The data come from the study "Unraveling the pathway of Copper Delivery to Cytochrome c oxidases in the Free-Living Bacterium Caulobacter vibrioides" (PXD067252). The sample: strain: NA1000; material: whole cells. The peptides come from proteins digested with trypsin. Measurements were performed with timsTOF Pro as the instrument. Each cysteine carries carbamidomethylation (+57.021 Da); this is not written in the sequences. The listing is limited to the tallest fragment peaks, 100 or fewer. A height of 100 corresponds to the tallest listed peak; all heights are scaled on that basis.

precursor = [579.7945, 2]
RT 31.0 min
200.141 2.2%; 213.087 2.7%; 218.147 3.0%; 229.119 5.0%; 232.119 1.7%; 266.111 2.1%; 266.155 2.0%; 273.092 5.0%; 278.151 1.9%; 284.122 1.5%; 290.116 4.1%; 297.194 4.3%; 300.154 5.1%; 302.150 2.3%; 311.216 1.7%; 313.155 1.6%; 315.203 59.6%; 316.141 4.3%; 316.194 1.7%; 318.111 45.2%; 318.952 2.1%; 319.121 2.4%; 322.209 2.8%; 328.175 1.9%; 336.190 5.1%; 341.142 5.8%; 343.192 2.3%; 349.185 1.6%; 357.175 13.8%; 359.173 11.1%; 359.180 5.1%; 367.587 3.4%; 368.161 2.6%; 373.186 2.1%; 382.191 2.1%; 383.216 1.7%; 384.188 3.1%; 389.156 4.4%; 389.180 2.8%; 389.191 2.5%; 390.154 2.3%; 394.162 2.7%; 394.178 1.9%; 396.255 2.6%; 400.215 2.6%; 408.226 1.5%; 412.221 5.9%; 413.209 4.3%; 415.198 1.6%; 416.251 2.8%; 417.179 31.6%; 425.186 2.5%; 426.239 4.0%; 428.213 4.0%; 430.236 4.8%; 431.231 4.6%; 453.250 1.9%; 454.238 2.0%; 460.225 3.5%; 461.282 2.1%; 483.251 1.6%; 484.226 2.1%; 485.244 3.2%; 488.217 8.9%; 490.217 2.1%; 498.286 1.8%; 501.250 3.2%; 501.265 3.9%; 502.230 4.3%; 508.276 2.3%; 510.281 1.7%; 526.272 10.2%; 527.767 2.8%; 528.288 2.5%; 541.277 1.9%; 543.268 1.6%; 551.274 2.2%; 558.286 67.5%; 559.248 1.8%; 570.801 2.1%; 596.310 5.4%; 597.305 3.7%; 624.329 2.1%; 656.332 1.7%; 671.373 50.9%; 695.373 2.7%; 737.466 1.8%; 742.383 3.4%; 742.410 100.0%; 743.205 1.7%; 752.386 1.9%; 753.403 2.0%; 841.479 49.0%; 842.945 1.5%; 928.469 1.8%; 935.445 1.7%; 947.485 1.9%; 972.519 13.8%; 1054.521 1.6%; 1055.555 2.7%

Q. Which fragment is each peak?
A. 200.141 (y2-18) | 213.087 (internal DP) | 218.147 (y2) | 284.122 (internal ADP) | 290.116 (a3) | 297.194 (y3-18) | 315.203 (y3) | 318.111 (b3) | 336.190 (y7^2) | 357.175 (internal LGAD) | 412.221 (y4-18) | 413.209 (y4-17) | 417.179 (b4) | 460.225 (a5) | 483.251 (y5-18) | 488.217 (b5) | 501.265 (y5) | 558.286 (y6) | 671.373 (y7) | 742.410 (y8) | 841.479 (y9) | 972.519 (y10)

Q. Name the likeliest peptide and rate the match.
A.
1. DAMVALGADPAK (very strong)

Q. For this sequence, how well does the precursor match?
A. The deviation from the calculated m/z of 579.7948 is -0.5 ppm.

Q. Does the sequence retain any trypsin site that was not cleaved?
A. The peptide contains none.

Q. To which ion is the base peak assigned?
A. The peak at m/z 742.410 comes from y8, that is, the last 8 residues (ALGADPAK), charge 1+.